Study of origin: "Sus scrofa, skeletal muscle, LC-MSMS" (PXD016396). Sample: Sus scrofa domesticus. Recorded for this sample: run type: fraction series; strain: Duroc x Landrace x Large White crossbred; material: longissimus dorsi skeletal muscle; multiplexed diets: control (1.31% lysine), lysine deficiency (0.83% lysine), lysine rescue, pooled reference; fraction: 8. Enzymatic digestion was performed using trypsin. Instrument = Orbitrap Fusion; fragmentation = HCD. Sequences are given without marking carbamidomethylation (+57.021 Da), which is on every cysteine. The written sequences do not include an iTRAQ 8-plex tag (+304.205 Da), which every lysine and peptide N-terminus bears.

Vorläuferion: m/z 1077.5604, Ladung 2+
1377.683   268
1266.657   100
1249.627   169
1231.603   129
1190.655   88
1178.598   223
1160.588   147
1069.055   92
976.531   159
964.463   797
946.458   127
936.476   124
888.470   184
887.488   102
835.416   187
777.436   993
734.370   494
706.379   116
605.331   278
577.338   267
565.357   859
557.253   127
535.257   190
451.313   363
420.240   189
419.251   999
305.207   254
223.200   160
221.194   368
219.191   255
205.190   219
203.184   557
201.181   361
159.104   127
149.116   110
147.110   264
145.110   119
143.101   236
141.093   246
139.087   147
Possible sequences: {"NWETEITAQPDGGK": "99%"}
Monoisotopic mass: 2153.1214 Da
Share of listed intensity explained: 63%
Protein match: C-type lectin domain family 3 member B (CLEC3B, A0A4X1TEJ3)
Observed mass: 2153.106 Da
Order not fixed by the main ion series: I6-T7, P10-D11
Fragment matches:
1377.683   268 b9
1266.657   100 ?
1249.627   169 b8
1231.603   129 b8-H2O
1190.655   88 y9
1178.598   223 b7
1160.588   147 b7-H2O
1069.055   92 prec-NH3^2+
976.531   159 y7
964.463   797 b5
946.458   127 b5-H2O
936.476   124 ?
888.470   184 y6-NH3
887.488   102 y6-H2O
835.416   187 b4
777.436   993 y5
734.370   494 b3
706.379   116 a3
605.331   278 b2
577.338   267 a2
565.357   859 y3
557.253   127 ?
535.257   190 ?
451.313   363 y1
420.240   189 ?
419.251   999 b1
305.207   254 ?
223.200   160 ?
221.194   368 ?
219.191   255 ?
205.190   219 ?
203.184   557 ?
201.181   361 ?
159.104   127 ?
149.116   110 ?
147.110   264 ?
145.110   119 ?
143.101   236 ?
141.093   246 ?
139.087   147 ?